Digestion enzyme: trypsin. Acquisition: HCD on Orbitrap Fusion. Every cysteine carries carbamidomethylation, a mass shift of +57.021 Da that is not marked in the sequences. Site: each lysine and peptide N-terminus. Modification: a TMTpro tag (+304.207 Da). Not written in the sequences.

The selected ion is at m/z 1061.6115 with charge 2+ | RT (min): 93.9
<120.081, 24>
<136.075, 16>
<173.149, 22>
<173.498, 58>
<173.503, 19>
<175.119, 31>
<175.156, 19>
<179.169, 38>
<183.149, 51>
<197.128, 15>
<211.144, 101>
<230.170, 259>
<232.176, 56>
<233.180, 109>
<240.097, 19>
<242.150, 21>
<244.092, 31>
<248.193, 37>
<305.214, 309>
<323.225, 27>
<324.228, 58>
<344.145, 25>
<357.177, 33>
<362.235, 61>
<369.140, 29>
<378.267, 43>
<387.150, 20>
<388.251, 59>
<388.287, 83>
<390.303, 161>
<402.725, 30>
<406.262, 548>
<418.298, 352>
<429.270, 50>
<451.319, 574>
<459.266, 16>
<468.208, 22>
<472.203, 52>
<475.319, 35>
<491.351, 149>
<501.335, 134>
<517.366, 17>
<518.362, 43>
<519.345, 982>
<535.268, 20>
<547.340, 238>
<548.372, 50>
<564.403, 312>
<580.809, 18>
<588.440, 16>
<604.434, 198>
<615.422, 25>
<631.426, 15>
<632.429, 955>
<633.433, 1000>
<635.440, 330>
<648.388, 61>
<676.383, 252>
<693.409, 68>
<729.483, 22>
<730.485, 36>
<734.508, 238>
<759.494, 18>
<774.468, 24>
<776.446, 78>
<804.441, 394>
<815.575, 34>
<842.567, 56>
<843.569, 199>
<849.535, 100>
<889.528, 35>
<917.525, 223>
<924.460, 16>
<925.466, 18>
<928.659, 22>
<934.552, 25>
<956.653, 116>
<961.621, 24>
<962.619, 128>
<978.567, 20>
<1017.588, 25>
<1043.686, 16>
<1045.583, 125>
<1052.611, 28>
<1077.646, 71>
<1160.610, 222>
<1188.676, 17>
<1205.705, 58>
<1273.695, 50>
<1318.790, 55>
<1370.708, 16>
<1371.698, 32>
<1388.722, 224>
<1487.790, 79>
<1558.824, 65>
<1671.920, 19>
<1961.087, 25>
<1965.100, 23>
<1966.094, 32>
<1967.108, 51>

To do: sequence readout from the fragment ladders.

The precursor is at m/z 1061.6115, its charge is 2+, and its neutral mass is 2121.208 Da.

With water plus a proton (19.018) as the starting point, the y ladder from the C-terminus reads:
y1 451.319: +432.301 = K(+304.21)
y2 564.403: +113.084 = L/I
y3 635.440: +71.037 = A
y4 734.508: +99.068 = V
y5 849.535: +115.027 = D
y6 962.619: +113.084 = L/I
y7 1077.646: +115.027 = D
y8 1205.705: +128.059 = Q
y9 1318.790: +113.085 = L/I
Interval from the last y ion to the full peptide (MH+): 803.43 = unidentified residues

The b ions, taken from the N-terminus, build up from a proton (1.007):
b1 418.298: +417.291 = L/I with the terminal +304.21
b2 547.340: +129.042 = E
b3 676.383: +129.043 = E
b4 804.441: +128.058 = Q
b5 917.525: +113.084 = L/I
b6 1045.583: +128.058 = Q
b7 1160.610: +115.027 = D
b8 1273.695: +113.085 = L/I
b9 1388.722: +115.027 = D
b10 1487.790: +99.068 = V
b11 1558.824: +71.034 = A
b12 1671.920: +113.096 = L/I
The gap from the last b ion to the whole peptide (MH+, less water) is 432.29, which corresponds to K(+304.21)

Peptide matched to the spectrum: LEEQLQDLDVALK, computed mass 2121.218 Da. The masses do not tell L from I, so that choice is not read from the ladders.

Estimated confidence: high
Fragment assignments:
y1 451.319
y2 564.403
y3 635.440
y4 734.508
y5 849.535
y6 962.619
y7 1077.646
y8 1205.705
y9 1318.790
b1 418.298
b2 547.340
b3 676.383
b4 804.441
b5 917.525
b6 1045.583
b7 1160.610
b8 1273.695
b9 1388.722
b10 1487.790
b11 1558.824
b12 1671.920
y8-NH3 1188.676
b9-H2O 1370.708
b9-NH3 1371.698
a1 390.303
a2 519.345
a3 648.388
a4 776.446
a5 889.528
a6 1017.588
precursor-H2O(2+) 1052.611
internal-QL 242.150
internal-QD 244.092
internal-DLD 344.145
internal-LQD 357.177
internal-EEQ-H2O 369.140
internal-EEQ 387.150
internal-QDLD 472.203
tag ion 305.214